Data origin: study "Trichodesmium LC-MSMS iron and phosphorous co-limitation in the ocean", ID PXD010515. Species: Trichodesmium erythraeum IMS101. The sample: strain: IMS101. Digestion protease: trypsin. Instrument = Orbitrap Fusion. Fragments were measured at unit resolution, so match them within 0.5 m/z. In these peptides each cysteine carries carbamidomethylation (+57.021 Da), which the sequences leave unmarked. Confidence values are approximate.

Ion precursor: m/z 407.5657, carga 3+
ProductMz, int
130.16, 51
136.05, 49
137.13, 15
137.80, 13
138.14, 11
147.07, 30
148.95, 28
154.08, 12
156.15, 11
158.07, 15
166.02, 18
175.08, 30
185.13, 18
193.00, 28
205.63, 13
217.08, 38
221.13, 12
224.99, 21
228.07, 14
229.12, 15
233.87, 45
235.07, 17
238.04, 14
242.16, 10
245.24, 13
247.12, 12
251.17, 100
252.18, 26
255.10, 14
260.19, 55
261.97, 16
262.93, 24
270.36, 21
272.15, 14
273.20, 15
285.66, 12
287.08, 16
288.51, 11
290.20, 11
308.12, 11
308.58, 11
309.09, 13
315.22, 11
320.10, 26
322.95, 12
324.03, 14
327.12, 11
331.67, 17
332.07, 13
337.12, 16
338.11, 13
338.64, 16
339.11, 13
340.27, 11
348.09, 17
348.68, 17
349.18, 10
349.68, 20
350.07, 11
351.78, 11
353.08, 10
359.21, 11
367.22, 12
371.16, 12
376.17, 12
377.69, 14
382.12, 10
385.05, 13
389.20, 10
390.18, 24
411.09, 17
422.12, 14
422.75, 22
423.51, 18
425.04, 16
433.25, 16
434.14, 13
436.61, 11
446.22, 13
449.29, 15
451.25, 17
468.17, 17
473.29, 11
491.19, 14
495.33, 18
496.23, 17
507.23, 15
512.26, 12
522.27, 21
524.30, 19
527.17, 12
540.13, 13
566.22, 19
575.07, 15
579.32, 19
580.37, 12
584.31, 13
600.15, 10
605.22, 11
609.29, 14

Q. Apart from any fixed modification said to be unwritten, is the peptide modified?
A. No, none.

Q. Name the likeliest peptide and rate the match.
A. LHPFFGYVLK [confident, 99%]

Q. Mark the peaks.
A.
m/z 136.05: imm(Y)
m/z 147.07: y1+
m/z 251.17: b2+
m/z 260.19: y2+
m/z 290.20: y5++
m/z 348.09: b3+
m/z 359.21: y3+
m/z 495.33: b4+
m/z 522.27: y4+
m/z 579.32: y5+

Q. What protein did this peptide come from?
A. Uncharacterized protein (Tery_1678, Q114X5), residues 78 to 87.

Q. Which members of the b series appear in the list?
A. b2, b3 and b4.